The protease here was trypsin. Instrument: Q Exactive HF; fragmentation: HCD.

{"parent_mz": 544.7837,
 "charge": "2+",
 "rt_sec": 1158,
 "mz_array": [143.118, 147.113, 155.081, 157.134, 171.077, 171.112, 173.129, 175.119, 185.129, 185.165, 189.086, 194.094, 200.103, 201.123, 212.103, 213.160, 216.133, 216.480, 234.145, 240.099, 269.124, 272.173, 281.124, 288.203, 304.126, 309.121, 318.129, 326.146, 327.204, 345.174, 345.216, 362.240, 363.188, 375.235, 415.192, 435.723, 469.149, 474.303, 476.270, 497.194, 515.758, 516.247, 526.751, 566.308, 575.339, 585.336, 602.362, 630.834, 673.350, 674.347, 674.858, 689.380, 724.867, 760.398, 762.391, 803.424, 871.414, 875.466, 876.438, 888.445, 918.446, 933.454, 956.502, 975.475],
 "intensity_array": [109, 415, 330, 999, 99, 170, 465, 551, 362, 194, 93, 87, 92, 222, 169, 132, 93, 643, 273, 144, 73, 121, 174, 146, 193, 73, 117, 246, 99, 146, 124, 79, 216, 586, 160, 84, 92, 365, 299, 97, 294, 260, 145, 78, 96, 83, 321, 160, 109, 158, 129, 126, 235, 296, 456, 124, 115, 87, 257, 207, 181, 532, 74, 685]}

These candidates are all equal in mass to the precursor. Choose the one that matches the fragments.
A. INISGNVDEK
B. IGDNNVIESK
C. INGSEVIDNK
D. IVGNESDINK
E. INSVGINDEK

Answer: B (IGDNNVIESK). Matches (b and y ions) = 2 for A, 10 for B, 2 for C, 3 for D and 2 for E.

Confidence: confident
Annotated peaks:
a_2	143.12
y_1	147.11
b_2	171.11
y_2-H2O	216.13
y_2	234.15
NVI internal	327.20
y_3-H2O	345.17
y_3	363.19
y_4	476.27
b_5-NH3	497.19
y_5	575.34
y_6	689.38
y_7	803.42
y_8	918.45
y_9	975.48